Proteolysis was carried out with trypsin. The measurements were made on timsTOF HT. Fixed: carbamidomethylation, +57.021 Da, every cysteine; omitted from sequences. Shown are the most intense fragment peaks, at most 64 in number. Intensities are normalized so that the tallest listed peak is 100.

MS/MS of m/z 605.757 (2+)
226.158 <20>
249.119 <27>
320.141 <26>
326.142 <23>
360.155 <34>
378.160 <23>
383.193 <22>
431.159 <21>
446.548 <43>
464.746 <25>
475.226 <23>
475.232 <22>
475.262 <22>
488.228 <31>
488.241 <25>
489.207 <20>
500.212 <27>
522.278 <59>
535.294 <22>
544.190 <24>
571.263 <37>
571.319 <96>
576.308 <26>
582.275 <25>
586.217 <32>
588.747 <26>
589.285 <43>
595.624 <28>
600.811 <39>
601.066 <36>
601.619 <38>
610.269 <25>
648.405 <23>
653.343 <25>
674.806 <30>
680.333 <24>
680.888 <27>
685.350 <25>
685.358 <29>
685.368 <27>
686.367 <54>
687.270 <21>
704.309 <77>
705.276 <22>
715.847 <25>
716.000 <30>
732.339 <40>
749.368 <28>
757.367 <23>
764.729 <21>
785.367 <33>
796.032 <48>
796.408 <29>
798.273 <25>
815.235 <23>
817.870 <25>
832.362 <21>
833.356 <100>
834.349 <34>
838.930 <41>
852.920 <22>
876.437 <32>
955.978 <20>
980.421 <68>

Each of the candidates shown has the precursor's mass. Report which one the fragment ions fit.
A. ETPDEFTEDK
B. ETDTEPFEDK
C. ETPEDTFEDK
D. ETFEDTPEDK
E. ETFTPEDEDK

D, peptide ETFEDTPEDK.

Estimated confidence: 0.99
Identified fragments: b3-H2O (360.155); b3 (378.160); y4 (488.241); b4-H2O (489.207); y5-H2O (571.263); y5 (589.285); y6 (704.309); b6-H2O (705.276); y7 (833.356); y8 (980.421)